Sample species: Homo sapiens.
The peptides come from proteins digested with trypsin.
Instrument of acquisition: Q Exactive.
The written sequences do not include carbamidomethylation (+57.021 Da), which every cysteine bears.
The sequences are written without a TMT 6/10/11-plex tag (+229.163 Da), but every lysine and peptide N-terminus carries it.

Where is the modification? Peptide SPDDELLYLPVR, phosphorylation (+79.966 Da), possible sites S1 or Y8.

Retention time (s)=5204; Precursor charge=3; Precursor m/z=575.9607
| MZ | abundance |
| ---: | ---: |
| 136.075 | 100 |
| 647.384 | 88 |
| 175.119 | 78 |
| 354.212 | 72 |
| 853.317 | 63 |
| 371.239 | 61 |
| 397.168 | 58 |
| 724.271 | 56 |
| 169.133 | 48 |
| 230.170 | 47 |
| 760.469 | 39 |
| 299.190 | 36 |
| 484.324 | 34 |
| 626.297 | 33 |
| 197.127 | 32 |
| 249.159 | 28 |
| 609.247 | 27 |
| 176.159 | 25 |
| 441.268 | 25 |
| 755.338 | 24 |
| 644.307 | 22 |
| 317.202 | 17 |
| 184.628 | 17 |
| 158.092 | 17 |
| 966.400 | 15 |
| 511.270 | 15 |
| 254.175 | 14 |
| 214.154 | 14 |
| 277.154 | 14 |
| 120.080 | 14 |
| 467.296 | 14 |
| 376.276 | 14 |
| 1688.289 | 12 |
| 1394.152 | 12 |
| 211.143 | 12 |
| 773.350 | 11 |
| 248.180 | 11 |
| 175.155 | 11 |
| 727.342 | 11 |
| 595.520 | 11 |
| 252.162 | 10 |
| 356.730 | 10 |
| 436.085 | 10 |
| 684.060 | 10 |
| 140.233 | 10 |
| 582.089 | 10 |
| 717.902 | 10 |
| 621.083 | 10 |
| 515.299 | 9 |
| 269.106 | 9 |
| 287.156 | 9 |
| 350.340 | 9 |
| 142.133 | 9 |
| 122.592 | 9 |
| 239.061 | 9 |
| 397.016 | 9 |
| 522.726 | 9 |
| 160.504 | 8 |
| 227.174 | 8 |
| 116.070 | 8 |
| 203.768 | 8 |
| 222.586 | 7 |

S(+79.97)PDDELLYLPVR, modified at S1. A modification at S1 accounts for b1 at 397.168, y5 at 647.384 and b5 at 853.317, whereas one at Y8 does not.

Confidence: confident, 99%
Fragment matches: 136.08 is imm. Y, 158.09 is y1-NH3, 169.13 is int(PV-CO), 175.12 is y1, 197.13 is int(PV), 211.14 is int(LP), 227.17 is int(LL), 230.17 is tag ion, 249.16 is int(LY-CO), 277.15 is int(LY), 354.21 is y3-NH3, 371.24 is y3, 397.17 is b1, 467.30 is y4-NH3, 484.32 is y4, 511.27 is b3-H3PO4, 609.25 is b3, 626.30 is b4-H3PO4, 647.38 is y5, 724.27 is b4, 755.34 is b5-H3PO4, 760.47 is y6, 853.32 is b5, 966.40 is b6